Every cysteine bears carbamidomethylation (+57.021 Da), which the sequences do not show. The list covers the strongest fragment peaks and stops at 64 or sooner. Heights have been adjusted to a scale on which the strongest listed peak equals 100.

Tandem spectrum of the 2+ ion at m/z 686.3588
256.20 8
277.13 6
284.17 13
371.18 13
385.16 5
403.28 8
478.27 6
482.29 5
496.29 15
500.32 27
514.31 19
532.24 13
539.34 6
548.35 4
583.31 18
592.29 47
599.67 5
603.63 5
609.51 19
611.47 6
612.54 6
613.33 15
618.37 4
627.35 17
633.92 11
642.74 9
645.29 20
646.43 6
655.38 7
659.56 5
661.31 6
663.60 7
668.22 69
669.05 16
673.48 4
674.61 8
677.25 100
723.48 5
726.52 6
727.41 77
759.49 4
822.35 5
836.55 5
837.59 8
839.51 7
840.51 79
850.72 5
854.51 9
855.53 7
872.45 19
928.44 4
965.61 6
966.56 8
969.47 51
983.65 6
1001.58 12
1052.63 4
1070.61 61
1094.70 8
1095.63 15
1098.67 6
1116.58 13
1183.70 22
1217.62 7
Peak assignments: {"y2 +TK(+8)": 256.20, "y3 +D": 371.18, "y4 +E": 500.32, "y5 +I": 613.33, "y6 +N": 727.41, "y7 +I": 840.51, "y8 +E": 969.47, "y9 +T": 1070.61, "y10 +L": 1183.70, "y10++": 592.29, "y11++ +T": 642.74, "b4": 403.28, "b5 +E": 532.24, "b6 +I": 645.29, "b7 +N": 759.49, "b8 +I": 872.45, "b9 +E": 1001.58, "b10 +D": 1116.58, "b11 +T": 1217.62, "y4-H2O": 482.29, "y9-H2O": 1052.63, "y10-H2O++": 583.31, "y11-H2O++": 633.92, "b3-H2O": 284.17, "b4-H2O": 385.16, "b5-H2O": 514.31, "b6-H2O": 627.35, "b8-H2O": 854.51, "b9-H2O": 983.65, "b10-H2O": 1098.67, "precursor-H2O++": 677.25, "b6 iso1": 646.43}
Assignment: STLTEINIEDTK(+8)
Certainty: secure, 99%
Mods: a heavy SILAC label on K12; Monoisotopic mass: 1370.7020 Da; Explained intensity: 71%; Bonds covered: 11 of 11; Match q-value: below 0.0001; Protein: Biotin carboxyl carrier protein of acetyl-CoA carboxylase (accB, A0A0H3K8R5); Position in protein: 16-27; Species: Staphylococcus aureus

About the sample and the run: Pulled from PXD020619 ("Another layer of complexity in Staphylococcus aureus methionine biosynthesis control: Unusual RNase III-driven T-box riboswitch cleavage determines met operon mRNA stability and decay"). The sample was sourced from Staphylococcus aureus subsp. aureus str. Newman. The protease used was trypsin. Fragmentation by CID. Fragment tolerance: 0.5 m/z.